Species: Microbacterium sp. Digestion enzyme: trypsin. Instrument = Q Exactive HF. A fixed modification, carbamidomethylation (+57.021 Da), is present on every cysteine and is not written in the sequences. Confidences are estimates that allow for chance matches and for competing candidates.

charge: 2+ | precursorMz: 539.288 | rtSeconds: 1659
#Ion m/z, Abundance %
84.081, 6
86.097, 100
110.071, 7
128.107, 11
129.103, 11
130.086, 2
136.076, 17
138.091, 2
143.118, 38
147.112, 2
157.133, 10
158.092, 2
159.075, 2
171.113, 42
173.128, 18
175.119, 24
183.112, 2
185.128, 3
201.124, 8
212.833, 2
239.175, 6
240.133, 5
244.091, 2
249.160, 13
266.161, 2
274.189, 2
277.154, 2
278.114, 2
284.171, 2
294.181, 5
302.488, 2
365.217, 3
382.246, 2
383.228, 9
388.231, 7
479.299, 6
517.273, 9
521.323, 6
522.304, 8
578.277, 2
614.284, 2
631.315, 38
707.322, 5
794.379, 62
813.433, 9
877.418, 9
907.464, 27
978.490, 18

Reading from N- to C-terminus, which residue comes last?
Arginine [R].

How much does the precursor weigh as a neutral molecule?
1076.561 Da, found by subtracting 1.00728 from the m/z and multiplying the difference by 2.

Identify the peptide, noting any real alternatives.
{"VAIYNENVR": "almost certain"}

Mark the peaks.
imm(L/I) 86.097
imm(Y) 136.076
a2 143.118
internal-AI-CO 157.133
y1-NH3 158.092
b2 171.113
y1 175.119
internal-AI 185.128
internal-NE 244.091
internal-IY-CO 249.160
y2 274.189
internal-IY 277.154
internal-YN 278.114
y3 388.231
y4 517.273
y5-NH3 614.284
y5 631.315
y6 794.379
y7 907.464

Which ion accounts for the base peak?
For m/z 86.097, the assignment is imm(L/I): the immonium ion of leucine or isoleucine.

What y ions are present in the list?
y1, y2, y3, y4, y5, y6 and y7.